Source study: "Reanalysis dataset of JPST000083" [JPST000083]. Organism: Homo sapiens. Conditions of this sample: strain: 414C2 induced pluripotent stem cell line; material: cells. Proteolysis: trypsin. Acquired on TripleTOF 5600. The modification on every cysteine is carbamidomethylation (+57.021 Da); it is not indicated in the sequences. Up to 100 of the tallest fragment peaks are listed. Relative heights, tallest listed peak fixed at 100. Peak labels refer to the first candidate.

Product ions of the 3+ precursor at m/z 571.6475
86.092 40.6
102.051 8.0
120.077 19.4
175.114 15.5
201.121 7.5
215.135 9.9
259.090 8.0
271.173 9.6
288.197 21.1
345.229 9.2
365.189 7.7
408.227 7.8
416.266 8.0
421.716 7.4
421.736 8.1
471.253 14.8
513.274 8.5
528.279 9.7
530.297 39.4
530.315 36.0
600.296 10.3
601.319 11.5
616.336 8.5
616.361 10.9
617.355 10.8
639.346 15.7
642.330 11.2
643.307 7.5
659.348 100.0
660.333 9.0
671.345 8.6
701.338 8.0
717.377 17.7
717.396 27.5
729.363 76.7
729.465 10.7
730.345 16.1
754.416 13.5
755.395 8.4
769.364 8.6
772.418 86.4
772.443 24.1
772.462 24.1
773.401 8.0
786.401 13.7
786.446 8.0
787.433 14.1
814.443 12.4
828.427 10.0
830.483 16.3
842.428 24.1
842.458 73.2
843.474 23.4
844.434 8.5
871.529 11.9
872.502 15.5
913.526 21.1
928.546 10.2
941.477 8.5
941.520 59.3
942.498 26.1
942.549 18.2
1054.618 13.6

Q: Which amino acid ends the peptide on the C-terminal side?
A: Residue: arginine (R).

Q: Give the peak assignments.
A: [(345.23, "y3+ +GLR"), (416.27, "y4+ +A"), (530.30, "y5+ +N"), (659.35, "y6+ +E"), (772.44, "y7+ +L"), (729.36, "b6+"), (365.19, "b6++"), (842.43, "b7+ +L"), (421.72, "b7++"), (941.52, "b8+ +V"), (471.25, "b8++"), (271.17, "y2-NH3+"), (513.27, "y5-NH3+"), (642.33, "y6-NH3+"), (754.42, "y7-H2O+"), (755.40, "y7-NH3+"), (814.44, "a7+"), (528.28, "internal RLEE")]

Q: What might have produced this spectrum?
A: SNRLEELVLENAGLR
ID confidence: confident

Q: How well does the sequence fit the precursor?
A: The m/z should be 571.6478 in theory, so the error is -0.6 ppm.